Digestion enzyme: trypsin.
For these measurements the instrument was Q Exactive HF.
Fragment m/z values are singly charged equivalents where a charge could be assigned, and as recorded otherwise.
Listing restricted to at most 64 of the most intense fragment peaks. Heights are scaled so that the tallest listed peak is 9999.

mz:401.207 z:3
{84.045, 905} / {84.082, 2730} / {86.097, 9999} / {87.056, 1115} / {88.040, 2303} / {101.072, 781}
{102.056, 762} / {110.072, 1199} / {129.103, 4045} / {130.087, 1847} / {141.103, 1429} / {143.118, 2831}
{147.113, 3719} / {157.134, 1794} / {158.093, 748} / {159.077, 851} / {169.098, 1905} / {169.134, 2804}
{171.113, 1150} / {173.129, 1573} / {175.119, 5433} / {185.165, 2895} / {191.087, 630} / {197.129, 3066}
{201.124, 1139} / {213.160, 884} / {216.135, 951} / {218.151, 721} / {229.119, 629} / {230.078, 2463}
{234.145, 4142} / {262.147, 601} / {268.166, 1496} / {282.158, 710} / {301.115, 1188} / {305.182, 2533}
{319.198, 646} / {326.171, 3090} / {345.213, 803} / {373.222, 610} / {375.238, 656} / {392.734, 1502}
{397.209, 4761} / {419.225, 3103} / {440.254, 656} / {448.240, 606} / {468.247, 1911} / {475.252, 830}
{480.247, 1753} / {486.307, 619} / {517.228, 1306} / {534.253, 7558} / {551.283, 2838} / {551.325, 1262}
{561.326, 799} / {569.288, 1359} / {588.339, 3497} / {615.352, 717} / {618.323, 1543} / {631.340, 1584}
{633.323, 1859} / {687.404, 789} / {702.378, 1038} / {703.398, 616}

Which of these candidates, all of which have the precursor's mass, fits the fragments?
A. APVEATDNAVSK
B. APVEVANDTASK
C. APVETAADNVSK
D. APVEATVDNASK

Candidate D, APVEATVDNASK. Matching the b and y ions to the spectrum gives 8 for A, 6 for B, 7 for C and 10 for D.

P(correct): 0.99
What each peak is:
147.113  y1 +K
234.145  y2 +S
305.182  y3 +A
419.225  y4 +N
534.253  y5 +D
633.323  y6 +V
169.098  b2 +AP
268.166  b3 +V
397.209  b4 +E
468.247  b5 +A
129.103  y1-H2O
130.087  y1-NH3
216.135  y2-H2O
517.228  y5-NH3
551.283  b6-H2O
141.103  a2
440.254  a5
301.115  int. DNA
326.171  int. PVE
84.045  imm(E-H2O)
84.082  imm(K-NH3)
87.056  imm(N)
88.040  imm(D)
102.056  imm(E)